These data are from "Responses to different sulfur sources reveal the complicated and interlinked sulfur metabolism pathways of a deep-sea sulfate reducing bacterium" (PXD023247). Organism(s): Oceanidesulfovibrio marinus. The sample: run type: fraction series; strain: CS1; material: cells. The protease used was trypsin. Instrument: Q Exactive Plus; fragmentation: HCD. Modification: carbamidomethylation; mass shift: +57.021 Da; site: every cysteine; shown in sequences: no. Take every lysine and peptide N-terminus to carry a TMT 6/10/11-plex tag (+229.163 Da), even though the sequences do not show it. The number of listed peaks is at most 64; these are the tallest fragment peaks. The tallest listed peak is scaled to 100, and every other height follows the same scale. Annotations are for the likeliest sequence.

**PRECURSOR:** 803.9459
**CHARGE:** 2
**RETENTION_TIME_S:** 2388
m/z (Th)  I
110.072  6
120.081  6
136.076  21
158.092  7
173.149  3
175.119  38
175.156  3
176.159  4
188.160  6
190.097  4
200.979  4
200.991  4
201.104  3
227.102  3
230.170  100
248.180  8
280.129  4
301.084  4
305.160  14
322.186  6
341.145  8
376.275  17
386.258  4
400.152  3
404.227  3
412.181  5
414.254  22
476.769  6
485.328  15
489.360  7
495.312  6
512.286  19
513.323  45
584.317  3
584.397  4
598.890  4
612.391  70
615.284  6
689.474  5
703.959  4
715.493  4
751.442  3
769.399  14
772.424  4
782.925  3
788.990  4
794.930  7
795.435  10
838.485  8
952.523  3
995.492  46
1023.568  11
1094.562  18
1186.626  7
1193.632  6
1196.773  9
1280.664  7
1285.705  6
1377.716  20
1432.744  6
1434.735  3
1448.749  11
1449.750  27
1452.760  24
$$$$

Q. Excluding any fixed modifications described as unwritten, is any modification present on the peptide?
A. None to report.

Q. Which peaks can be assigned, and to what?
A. y_1 (175.119); y_2 (322.186); y_4 (584.317); y_6 (769.399); y_8 (995.492); y_9 (1094.562); y_10 (1193.632); y_11 (1280.664); b_2 (414.254); b_3 (513.323); b_4 (612.391); b_6 (838.485); b_7 (952.523); b_8 (1023.568); b_9 (1186.626); b_10 (1285.705); y_1-NH3 (158.092); y_2-NH3 (305.160); y_3-NH3 (404.227); b_3-H2O (495.312); a_2 (386.258); a_3 (485.328); a_4 (584.397); precursor-H2O^2 (794.930); precursor-NH3^2 (795.435); internal PE (227.102); internal PEN (341.145); internal PENA (412.181); Imm-F (120.081); Imm-Y (136.076); tag ion (230.170)

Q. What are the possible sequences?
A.
- PSVVPENAYVFR (confidence 0.99)

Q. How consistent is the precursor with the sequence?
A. Since the calculated m/z is 803.9432, the error works out to +3.4 ppm.

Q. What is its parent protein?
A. Uncharacterized protein (E8L03_09275, A0ABX6NGE2), residues 81 to 92 (other genes whose proteins hold it: 1).